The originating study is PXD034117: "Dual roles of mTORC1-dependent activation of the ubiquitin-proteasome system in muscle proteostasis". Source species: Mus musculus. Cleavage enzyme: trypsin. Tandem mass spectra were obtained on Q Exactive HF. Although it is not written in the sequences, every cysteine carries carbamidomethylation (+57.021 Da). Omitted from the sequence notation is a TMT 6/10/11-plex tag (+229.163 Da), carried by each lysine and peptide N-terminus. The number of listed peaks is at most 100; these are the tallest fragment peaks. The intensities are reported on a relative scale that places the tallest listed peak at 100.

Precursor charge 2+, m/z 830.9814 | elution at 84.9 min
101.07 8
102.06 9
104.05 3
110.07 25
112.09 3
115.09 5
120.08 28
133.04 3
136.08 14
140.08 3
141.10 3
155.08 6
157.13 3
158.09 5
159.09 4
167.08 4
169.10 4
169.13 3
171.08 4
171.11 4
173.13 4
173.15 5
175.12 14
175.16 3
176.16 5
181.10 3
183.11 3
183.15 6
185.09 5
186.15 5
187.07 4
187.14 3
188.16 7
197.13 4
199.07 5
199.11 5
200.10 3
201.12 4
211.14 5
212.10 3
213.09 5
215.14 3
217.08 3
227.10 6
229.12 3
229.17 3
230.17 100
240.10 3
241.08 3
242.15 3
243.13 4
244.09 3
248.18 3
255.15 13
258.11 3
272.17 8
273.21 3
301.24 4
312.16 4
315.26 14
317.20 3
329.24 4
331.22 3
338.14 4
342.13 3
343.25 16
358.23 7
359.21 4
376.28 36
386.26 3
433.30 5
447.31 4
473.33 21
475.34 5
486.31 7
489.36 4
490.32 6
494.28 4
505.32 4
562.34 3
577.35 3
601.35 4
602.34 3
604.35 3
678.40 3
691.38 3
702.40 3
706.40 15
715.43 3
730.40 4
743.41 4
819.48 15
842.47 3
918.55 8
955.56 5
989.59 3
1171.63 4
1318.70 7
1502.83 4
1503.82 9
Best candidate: LFSELVAGETLPR
Reliability: confident, 99%
Modified residues: only the fixed ones; Chemical formula: C73[13C]4H126N17[15N]O22; Calculated monoisotopic mass: 1659.9399 Da; Backbone bonds with an ion: 10 of 12; Protein match: Centrosomal protein of 68 kDa (Cep68, Q8C0D9); Measured neutral mass: 1659.948 Da; Order taken from the database: G8-E9, T10-L11
Peak annotations: 175.12 [y1], 272.17 [y2], 486.31 [y4], 743.41 [y7], 842.47 [y8], 955.56 [y9], 1171.63 [y11], 1318.70 [y12], 343.25 [b1], 490.32 [b2], 577.35 [b3], 706.40 [b4], 819.48 [b5], 918.55 [b6], 989.59 [b7], 158.09 [y1-NH3], 255.15 [y2-NH3], 315.26 [a1], 678.40 [a4], 240.10 [internal-AGE-H2O], 258.11 [internal-AGE], 102.06 [imm(E)], 112.09 [imm(R-NH3)], 120.08 [imm(F)], 230.17 [cleaved tag]